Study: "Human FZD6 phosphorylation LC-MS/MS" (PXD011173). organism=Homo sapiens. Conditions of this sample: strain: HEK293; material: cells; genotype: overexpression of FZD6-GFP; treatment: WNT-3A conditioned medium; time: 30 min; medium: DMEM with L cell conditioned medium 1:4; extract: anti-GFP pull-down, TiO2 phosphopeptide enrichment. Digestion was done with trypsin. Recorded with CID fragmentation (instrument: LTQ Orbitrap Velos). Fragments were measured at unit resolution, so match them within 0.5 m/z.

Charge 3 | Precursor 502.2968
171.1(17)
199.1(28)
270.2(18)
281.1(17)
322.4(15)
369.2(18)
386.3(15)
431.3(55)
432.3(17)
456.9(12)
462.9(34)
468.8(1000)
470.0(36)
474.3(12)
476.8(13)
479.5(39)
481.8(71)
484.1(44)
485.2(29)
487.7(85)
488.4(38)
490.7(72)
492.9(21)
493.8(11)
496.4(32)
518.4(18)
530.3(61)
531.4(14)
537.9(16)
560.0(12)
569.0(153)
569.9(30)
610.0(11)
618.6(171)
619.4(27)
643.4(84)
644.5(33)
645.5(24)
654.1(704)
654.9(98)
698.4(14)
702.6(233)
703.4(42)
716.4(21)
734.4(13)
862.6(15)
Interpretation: TPAVTTYKLVINGK (99%)
Modifications: none; Precursor error: +1.7 ppm; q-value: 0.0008; From protein: Immunoglobulin G-binding protein G (spg, P06654); Protein positions: 293-306; Taxon: Streptococcus sp.; Peptide ends: one end was not made by the enzyme; Order taken from the database: T5-Y7, I11-K14
Peaks accounted for:
m/z 468.8: y13^3
m/z 654.1: y12^2
m/z 702.6: y13^2
m/z 618.6: y11^2
m/z 569.0: y10^2
m/z 643.4: y6
m/z 530.3: y5
m/z 431.3: y4
m/z 488.4: b9^2
m/z 644.5: y6+i
m/z 496.4: prec-H2O^3
m/z 199.1: b2
m/z 716.4: b7-H2O
m/z 432.3: y4+i
m/z 531.4: y5+i
m/z 734.4: b7